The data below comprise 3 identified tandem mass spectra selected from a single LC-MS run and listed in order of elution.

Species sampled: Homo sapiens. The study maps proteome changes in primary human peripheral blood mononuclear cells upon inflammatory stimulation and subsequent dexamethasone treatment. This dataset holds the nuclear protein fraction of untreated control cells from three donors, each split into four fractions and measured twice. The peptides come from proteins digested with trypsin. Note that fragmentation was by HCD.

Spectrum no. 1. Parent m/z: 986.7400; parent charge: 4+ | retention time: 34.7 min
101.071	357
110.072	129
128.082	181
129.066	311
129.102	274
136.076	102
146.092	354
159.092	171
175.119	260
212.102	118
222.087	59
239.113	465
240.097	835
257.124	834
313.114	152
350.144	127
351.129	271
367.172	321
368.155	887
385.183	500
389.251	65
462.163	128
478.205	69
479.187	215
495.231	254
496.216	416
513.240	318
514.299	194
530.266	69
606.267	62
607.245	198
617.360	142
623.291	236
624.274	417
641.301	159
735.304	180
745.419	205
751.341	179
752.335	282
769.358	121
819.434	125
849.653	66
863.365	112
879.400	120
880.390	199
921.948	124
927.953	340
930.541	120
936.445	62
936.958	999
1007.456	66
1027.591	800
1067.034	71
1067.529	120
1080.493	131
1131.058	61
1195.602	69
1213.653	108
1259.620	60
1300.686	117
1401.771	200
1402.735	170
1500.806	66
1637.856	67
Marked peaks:
mz,ion
175.119,y1+
389.251,y3+
617.360,y5+
745.419,y6+
930.541,y8+
1027.591,y9+
514.299,y9++
1213.653,y10+
1300.686,y11+
1500.806,y13+
1637.856,y14+
819.434,y14++
257.124,b2+
385.183,b3+
513.240,b4+
641.301,b5+
769.358,b6+
1067.034,y18-NH3++
1131.058,y19-NH3++
239.113,b2-H2O+
240.097,b2-NH3+
367.172,b3-H2O+
368.155,b3-NH3+
495.231,b4-H2O+
496.216,b4-NH3+
623.291,b5-H2O+
624.274,b5-NH3+
751.341,b6-H2O+
752.335,b6-NH3+
879.400,b7-H2O+
880.390,b7-NH3+
1007.456,b8-H2O+
101.071,a1+
110.072,imm H
159.092,imm W
1067.529,y18-NH3++ iso1
Proposed peptide: QQQQQQQQQQQQQQQQQQHVTSWPGKQVETLR with an M+1 precursor
How sure: 0.85
From protein: Vascular endothelial zinc finger 1 (VEZF1, Q14119) | Location: 337-368 | Precursor neutral mass: 3942.931 Da (M+1 peak)

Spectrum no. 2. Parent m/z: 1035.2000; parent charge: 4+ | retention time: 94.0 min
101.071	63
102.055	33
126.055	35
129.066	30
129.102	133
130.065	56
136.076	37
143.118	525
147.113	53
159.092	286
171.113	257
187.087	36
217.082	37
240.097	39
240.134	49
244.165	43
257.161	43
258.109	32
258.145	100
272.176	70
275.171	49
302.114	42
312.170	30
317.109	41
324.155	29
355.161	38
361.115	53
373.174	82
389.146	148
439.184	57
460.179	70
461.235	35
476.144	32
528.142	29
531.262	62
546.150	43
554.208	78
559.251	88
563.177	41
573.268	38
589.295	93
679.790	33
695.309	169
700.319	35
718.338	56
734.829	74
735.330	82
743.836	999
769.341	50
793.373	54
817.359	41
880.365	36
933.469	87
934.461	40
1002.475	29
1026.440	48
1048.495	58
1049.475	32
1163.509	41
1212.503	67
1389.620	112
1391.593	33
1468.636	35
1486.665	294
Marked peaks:
mz,ion
147.113,y1+
275.171,y2+
461.235,y4+
589.295,y6+
718.338,y7+
933.469,y9+
1048.495,y10+
1163.509,y11+
1389.620,y13+
695.309,y13++
1486.665,y14+
743.836,y14++
793.373,y15++
171.113,b2+
258.145,b3+
373.174,b4+
559.251,b5+
129.102,y1-H2O+
257.161,y2-H2O+
700.319,y7-H2O+
734.829,y14-H2O++
735.330,y14-NH3++
240.134,b3-H2O+
355.161,b4-H2O+
143.118,a2+
129.066,int(GA)
217.082,int(SE)
240.097,int(EQ-H2O)
258.109,int(EQ)
302.114,int(DW)
317.109,int(SDN)
324.155,int(PPE)
361.115,int(DNM)
389.146,int(SDW)
439.184,int(PPED)
476.144,int(DNMD)
554.208,int(PPEDD)
101.071,imm Q
102.055,imm E
159.092,imm W
Proposed peptide: AVSDWIDEQEKGSSEQAESDNMDVPPEDDSKEGAGEQK with an M+1 precursor
How sure: 0.90
From protein: Interleukin enhancer-binding factor 3 (ILF3, Q12906) | Location: 44-81 | Precursor neutral mass: 4136.771 Da (M+1 peak)

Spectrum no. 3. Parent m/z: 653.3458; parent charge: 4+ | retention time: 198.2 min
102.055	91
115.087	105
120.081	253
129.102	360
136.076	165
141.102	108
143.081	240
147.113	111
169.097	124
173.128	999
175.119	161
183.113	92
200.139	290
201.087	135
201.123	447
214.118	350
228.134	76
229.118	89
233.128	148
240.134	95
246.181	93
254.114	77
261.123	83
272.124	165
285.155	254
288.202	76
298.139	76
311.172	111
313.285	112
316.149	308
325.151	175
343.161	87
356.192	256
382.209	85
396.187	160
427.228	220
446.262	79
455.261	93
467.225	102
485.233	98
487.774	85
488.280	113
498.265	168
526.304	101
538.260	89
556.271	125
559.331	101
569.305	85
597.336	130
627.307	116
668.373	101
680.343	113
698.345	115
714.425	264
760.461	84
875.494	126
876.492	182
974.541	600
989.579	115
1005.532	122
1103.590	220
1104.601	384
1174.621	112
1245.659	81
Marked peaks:
mz,ion
175.119,y1+
714.425,y7+
974.541,y9+
487.774,y9++
1103.590,y10+
1174.621,y11+
1245.659,y12+
201.087,b2+
272.124,b3+
343.161,b4+
485.233,b6+
556.271,b7+
627.307,b8+
698.345,b9+
254.114,b3-H2O+
325.151,b4-H2O+
396.187,b5-H2O+
467.225,b6-H2O+
538.260,b7-H2O+
102.055,a1+
214.118,int(AAA)
285.155,int(AAAA)
298.139,int(AEP)
136.076,imm Y
Proposed peptide: EAAAAAAAAVAAAAAAAAAAEPYPVSGAKR
How sure: 0.90
From protein: RNA demethylase ALKBH5 (ALKBH5, Q6P6C2) | Location: 29-58 | Precursor neutral mass: 2609.354 Da